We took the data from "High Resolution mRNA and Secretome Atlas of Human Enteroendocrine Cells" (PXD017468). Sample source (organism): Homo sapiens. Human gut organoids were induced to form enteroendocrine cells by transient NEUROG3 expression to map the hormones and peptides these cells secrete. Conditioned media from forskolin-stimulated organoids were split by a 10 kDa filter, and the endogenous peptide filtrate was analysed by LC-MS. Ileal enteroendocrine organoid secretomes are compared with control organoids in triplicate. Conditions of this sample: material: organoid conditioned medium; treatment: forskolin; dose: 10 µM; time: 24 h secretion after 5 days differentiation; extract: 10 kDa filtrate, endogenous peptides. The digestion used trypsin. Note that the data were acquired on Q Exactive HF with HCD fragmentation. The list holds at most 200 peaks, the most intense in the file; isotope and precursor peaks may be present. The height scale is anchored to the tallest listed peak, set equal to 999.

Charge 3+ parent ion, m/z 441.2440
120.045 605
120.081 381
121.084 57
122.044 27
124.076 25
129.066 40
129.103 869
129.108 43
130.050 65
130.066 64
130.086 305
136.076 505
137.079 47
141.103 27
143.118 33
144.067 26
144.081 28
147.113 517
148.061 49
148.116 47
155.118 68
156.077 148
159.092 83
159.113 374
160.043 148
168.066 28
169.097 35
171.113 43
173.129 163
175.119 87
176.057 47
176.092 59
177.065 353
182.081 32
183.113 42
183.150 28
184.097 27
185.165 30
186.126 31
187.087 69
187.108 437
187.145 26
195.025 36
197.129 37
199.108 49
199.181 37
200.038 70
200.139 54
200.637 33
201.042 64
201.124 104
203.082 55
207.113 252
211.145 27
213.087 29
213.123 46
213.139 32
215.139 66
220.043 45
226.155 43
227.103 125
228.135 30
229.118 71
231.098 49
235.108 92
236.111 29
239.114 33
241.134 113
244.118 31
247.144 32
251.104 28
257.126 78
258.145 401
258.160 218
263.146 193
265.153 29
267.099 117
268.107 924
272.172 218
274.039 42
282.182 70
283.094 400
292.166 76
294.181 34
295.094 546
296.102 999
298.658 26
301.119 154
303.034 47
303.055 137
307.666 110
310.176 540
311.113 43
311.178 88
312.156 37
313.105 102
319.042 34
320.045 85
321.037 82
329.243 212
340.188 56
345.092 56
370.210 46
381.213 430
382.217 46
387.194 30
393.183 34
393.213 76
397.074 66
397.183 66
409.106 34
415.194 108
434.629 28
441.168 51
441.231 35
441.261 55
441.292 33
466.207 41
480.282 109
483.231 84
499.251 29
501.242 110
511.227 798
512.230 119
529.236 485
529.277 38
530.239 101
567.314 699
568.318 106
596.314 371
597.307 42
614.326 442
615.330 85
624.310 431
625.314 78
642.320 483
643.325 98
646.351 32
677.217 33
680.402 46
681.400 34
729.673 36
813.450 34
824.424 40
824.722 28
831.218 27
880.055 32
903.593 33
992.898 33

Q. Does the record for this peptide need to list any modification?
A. No modification to report.

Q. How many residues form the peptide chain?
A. Peptide length = 11 residues.

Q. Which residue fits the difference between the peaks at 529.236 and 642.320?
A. Spacing 113.084 -> leucine or isoleucine (L/I), residue mass 113.084.

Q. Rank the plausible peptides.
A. {"EERNLLSVAYK": 0.99}

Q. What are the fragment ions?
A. 129.103 is y1-18, 511.227 is b4-18, 567.314 is y5, 310.176 is y2, 147.113 is y1, 136.076 is imm Y, 529.236 is b4, 642.320 is b5, 614.326 is a5, 624.310 is b5-18, 381.213 is y3, 258.145 is int(SVA), 130.086 is y1-17, 512.230 is b4-18+i, 501.242 is a4, 480.282 is y4, 415.194 is b3, 568.318 is y5+i, 530.239 is b4+i, 643.325 is b5+i, 311.178 is y2+i, 615.330 is a5+i, 625.314 is b5-18+i, 292.166 is y2-18, 397.183 is b3-18, 231.098 is a2, 148.116 is y1+i, 137.079 is imm Y+i, 382.217 is y3+i, 680.402 is y6, 824.424 is b7-18, 681.400 is y6+i

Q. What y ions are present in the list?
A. y1, y2, y3, y4, y5 and y6.

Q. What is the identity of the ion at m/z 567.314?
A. m/z 567.314, ion y5, the last 5 residues (SVAYK), charge 1+.

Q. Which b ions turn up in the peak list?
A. b3, b4 and b5.

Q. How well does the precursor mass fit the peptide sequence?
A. A theoretical m/z of 441.2419 puts the error at +4.8 ppm.